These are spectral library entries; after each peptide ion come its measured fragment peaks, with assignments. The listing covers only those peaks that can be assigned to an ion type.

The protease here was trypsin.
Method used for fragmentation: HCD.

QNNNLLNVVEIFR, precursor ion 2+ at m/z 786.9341
175.119(16)[y1] 200.141(6)[internal NL-CO]
225.099(7)[b2-H2O] 226.083(17)[b2-NH3]
228.133(9)[internal NL] 229.095(10)[internal NN]
243.109(14)[b2] 322.188(11)[y2]
340.128(10)[b3-NH3] 435.270(10)[y3]
454.169(24)[b4-NH3] 564.313(29)[y4]
567.253(26)[b5-NH3] 663.389(30)[y5]
697.372(6)[b6] 762.455(25)[y6]
777.927(47)[precursor-H2O^2+] 876.493(65)[y7]
972.539(7)[y8-NH3] 989.581(100)[y8]
1102.661(17)[y9] 1216.720(19)[y10]
1313.720(7)[y11-NH3] 1330.741(24)[y11]
P(correct): 99%

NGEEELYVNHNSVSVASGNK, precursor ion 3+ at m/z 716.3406
172.072(43)[b2] 284.087(17)[b3-NH3]
301.116(28)[b3] 405.212(27)[y4]
476.247(25)[y5] 607.300(26)[y12^2+]
656.835(19)[y13^2+] 662.345(39)[y7]
729.854(15)[y14-NH3^2+] 738.365(56)[y14^2+]
794.915(25)[y15^2+] 859.438(17)[y16^2+]
923.950(20)[y17^2+] 1099.559(14)[y11]
1195.595(100)[y12-H2O] 1213.583(28)[y12]
P(correct): 99%

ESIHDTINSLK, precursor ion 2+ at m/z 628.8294
147.113(100)[y1] 173.129(17)[internal SI-CO]
183.113(10)[internal SI-H2O] 184.073(11)[internal NS-H2O]
199.073(16)[b2-H2O] 200.140(12)[internal IN-CO]
201.122(10)[internal SI] 202.083(10)[internal NS]
217.081(17)[b2] 228.134(14)[internal IN]
253.094(10)[internal HD] 260.197(21)[y2]
439.232(14)[a4] 449.214(13)[b4-H2O]
455.724(11)[b8^2+] 461.274(9)[y4]
464.249(79)[y8^2+] 467.220(12)[b4]
520.792(13)[y9^2+] 564.242(10)[b5-H2O]
582.255(14)[b5] 619.823(73)[precursor-H2O^2+]
665.294(16)[b6-H2O] 675.405(30)[y6]
778.377(16)[b7-H2O] 790.431(67)[y7]
796.384(15)[b7] 892.412(12)[b8-H2O]
910.432(12)[b8] 927.490(55)[y8]
979.446(32)[b9-H2O] 997.463(26)[b9]
P(correct): 99%

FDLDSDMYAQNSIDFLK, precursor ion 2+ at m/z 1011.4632
201.124(22)[internal SI] 229.119(36)[internal DL]
235.108(48)[a2] 260.198(18)[y2]
263.104(92)[b2] 344.146(23)[internal DLD]
376.187(25)[b3] 407.267(32)[y3]
431.177(31)[internal DLDS] 491.215(28)[b4]
522.297(44)[y4] 722.410(48)[y6]
836.455(37)[y7] 964.509(48)[y8]
1035.547(100)[y9] 1198.616(79)[y10]
P(correct): 99%

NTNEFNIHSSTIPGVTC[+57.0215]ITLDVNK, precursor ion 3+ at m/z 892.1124
188.104(17)[a2] 216.097(37)[b2]
228.136(22)[internal NI] 244.094(8)[internal NE]
254.152(23)[internal PGV] 261.157(29)[y2]
313.117(9)[b3-NH3] 355.198(9)[internal PGVT]
360.225(12)[y3] 475.254(11)[y4]
588.343(12)[y5] 606.260(13)[b5]
614.278(14)[b11-H2O^2+] 628.313(17)[internal PGVTC[+57.0215]I]
658.848(78)[y12^2+] 689.385(35)[y6]
720.288(12)[b6] 802.468(11)[y7]
962.499(16)[y8] 970.439(14)[b8]
1063.555(37)[y9] 1219.636(24)[y11]
1227.540(35)[b11-H2O] 1316.688(100)[y12]
1340.617(28)[b12-H2O] 1341.632(33)[b12-H2O isotope]
1358.629(26)[b12]
P(correct): 99%